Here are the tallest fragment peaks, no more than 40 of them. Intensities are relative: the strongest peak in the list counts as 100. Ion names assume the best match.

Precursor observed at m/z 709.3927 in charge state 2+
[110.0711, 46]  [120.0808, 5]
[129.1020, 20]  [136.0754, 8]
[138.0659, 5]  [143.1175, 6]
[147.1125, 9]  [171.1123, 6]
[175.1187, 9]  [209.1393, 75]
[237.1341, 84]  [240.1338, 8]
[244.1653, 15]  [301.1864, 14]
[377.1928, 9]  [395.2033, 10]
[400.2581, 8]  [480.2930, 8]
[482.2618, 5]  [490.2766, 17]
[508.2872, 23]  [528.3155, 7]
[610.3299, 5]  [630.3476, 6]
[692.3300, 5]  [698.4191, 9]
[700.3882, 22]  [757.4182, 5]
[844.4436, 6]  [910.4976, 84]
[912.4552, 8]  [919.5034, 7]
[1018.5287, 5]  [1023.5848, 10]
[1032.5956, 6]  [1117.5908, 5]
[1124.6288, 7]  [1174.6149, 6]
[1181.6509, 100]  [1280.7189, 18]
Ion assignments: 110.0711: imm(H), 129.1020: y1-H2O, 143.1175: internal AV-CO, 147.1125: y1, 171.1123: internal AV, 209.1393: a2, 237.1341: b2, 244.1653: y2, 301.1864: y3, 377.1928: b4-H2O, 395.2033: b4, 400.2581: y4, 480.2930: a5, 490.2766: b5-H2O, 508.2872: b5, 528.3155: y5, 698.4191: y7, 700.3882: parent-H2O^2, 910.4976: y9, 1018.5287: b10, 1023.5848: y10, 1117.5908: b11, 1124.6288: y11, 1174.6149: b12, 1181.6509: y12, 1280.7189: y13
Candidate: HVGTIPDAVQVGPK
P(correct): 0.99
PTMs: none | Calculated monoisotopic mass: 1416.7725 Da | Error: -1.2 ppm | Explained intensity: 88% | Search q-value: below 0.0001

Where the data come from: Enzymatic digestion was performed using trypsin. Spectra were recorded on Orbitrap Exploris 480 using HCD fragmentation.